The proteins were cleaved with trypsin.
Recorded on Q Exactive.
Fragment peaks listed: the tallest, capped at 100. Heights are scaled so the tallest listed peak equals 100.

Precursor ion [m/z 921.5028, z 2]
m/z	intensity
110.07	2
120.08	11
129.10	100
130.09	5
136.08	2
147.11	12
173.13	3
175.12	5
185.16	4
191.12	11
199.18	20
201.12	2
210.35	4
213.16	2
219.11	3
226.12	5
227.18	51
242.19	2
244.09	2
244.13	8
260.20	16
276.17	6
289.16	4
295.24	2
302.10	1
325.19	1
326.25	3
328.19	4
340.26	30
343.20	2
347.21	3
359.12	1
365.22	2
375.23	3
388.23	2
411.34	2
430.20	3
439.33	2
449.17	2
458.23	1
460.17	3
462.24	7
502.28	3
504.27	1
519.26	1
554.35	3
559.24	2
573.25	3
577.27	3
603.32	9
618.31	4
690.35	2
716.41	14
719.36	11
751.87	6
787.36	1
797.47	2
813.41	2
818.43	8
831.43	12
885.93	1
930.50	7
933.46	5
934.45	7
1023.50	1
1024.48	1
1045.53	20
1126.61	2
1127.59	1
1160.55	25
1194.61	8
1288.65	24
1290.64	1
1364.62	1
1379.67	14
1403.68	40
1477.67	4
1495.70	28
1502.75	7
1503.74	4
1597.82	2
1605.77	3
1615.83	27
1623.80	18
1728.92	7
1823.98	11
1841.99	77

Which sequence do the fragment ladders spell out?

For precursor m/z 921.5028 and charge 2+: neutral mass 1840.991 Da.

The y-ion series, read from the C-terminus, with a start of 19.018 (water plus a proton):
y1 175.12: +156.10 = R
y2 289.16: +114.04 = N
y3 388.23: +99.07 = V
y4 502.28: +114.05 = N
y5 603.32: +101.04 = T
y6 716.41: +113.09 = L/I
y7 831.43: +115.02 = D
y8 930.50: +99.07 = V
y9 1045.53: +115.03 = D
y10 1160.55: +115.02 = D
y11 1288.65: +128.10 = K
y12 1403.68: +115.03 = D
y13 1502.75: +99.07 = V
y14 1615.83: +113.08 = L/I
y15 1728.92: +113.09 = L/I
Spacing between the final y ion and MH+: 113.08 = L/I

b series | from N-terminus | start H+ (1.007):
b2 227.18: +226.17 = a gap consistent with L/I + L/I
b3 340.26: +113.08 = L/I
b4 439.33: +99.07 = V
b5 554.35: +115.02 = D
b7 797.47: +243.12 = a gap consistent with D + K, or G + W, or R + S

Matched to ILLVDKDDVDITNVNR, 1840.989 Da calc. Note that the steps do not separate L from I.

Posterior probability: 0.99
Fragment matches:
175.12: y1
185.16: internal LV-CO
199.18: a2
213.16: internal LV
227.18: b2
244.13: internal DK
289.16: y2
326.25: internal LLV
328.19: internal LVD
340.26: b3
343.20: internal VDK
388.23: y3
411.34: a4
439.33: b4
458.23: internal VDKD
502.28: y4
554.35: b5
603.32: y5
716.41: y6
751.87: y13^2
797.47: b7
831.43: y7
930.50: y8
1045.53: y9
1160.55: y10
1288.65: y11
1403.68: y12
1502.75: y13
1597.82: y14-H2O
1615.83: y14
1728.92: y15
1841.99: prec